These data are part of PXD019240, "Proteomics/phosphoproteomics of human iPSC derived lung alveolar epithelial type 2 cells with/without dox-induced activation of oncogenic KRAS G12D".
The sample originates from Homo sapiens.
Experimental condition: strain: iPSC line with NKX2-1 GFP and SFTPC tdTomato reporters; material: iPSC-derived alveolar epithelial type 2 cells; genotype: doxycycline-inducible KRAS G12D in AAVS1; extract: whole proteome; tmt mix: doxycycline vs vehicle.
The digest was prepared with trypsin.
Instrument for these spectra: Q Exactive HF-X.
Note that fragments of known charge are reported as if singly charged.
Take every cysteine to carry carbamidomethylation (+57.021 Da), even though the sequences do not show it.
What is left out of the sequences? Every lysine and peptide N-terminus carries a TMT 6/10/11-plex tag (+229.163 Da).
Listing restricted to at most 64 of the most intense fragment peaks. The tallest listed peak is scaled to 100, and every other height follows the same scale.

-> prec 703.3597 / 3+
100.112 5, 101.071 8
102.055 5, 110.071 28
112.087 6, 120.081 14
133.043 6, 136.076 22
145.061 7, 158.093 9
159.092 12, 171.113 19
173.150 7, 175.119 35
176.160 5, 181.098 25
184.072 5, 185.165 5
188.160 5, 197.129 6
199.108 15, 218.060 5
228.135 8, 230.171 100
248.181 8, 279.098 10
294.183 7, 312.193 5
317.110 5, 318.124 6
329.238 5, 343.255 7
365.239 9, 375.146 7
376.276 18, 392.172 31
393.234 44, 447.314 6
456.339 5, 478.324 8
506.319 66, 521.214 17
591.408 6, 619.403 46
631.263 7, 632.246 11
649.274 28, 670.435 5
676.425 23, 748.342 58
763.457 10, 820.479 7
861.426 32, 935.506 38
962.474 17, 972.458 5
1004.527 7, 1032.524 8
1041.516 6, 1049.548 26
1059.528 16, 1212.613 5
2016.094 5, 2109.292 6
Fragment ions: 175.119 = y1 +R; 392.172 = y3 +GC; 521.214 = y4 +E; 649.274 = y5 +Q; 748.342 = y6 +V; 861.426 = y7 +I; 962.474 = y8 +T; 1059.528 = y9 +P; 393.234 = b1 +Y; 506.319 = b2 +L; 619.403 = b3 +I; 676.425 = b4 +G; 763.457 = b5 +S; 820.479 = b6 +G; 935.506 = b7 +D; 1049.548 = b8 +N; 158.093 = y1-NH3; 318.124 = y2-NH3; 375.146 = y3-NH3; 631.263 = y5-H2O; 632.246 = y5-NH3; 1041.516 = y9-H2O; 1032.524 = b8-NH3; 365.239 = a1; 478.324 = a2; 591.408 = a3; 145.061 = internal-GS; 171.113 = internal-IG; 181.098 = internal-PT-H2O; 199.108 = internal-PT; 218.060 = internal-GC; 228.135 = internal-VQ; 294.183 = internal-PTI-H2O; 312.193 = internal-PTI; 317.110 = internal-GSGD; 101.071 = immonium Q; 102.055 = immonium E; 112.087 = immonium R-NH3; 133.043 = immonium C(cam); 136.076 = immonium Y; 230.171 = whole tag
Sequences that fit:
  YLIGSGDNPTIVQEGCR, 0.99
Molecular formula: C87[13C]4H147N24[15N]O30S | Calculated mass: 2107.0571 Da | Error: +0.1 ppm | Matched intensity: 82% | From protein: Ankyrin repeat and LEM domain-containing protein 2 (ANKLE2, Q86XL3) | Taxon: Homo sapiens | Observed mass: 2107.057 Da